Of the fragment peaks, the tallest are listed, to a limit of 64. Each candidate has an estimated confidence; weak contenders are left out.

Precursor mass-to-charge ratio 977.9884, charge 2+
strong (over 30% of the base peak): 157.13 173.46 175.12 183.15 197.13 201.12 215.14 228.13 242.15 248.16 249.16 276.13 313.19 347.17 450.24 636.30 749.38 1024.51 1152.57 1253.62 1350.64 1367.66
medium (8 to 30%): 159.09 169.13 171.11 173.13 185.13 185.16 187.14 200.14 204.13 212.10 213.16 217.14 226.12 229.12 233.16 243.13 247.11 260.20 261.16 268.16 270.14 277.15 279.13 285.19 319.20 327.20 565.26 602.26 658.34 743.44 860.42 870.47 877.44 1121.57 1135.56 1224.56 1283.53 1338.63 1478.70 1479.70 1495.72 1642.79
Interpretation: AIGAFQNTQFQLADMATK, high
Monoisotopic mass: 1953.9618 Da
Share of listed intensity explained: 48%
Cleavages seen: 15 of 17
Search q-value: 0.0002
Precursor neutral mass: 1953.962 Da
Residues whose order the peaks leave open: A1-I2, T17-K18
Matched peaks: 157.13 (a2); 171.11 (internal-IG); 185.13 (b2); 242.15 (b3); 248.16 (y2); 276.13 (internal-FQ); 285.19 (a4); 313.19 (b4); 319.20 (y3); 347.17 (internal-AFQ); 450.24 (y4); 565.26 (y5); 636.30 (y6); 749.38 (y7); 860.42 (y8-NH3); 877.44 (y8); 1024.51 (y9); 1152.57 (y10); 1253.62 (y11); 1350.64 (y12-NH3); 1367.66 (y12); 1478.70 (y13-NH3); 1479.70 (y13-NH3 iso1); 1495.72 (y13); 1642.79 (y14)

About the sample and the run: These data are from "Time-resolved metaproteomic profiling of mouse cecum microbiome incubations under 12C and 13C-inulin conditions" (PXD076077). Digestion of the proteins employed trypsin. Which instrument and fragmentation? Orbitrap Fusion and HCD.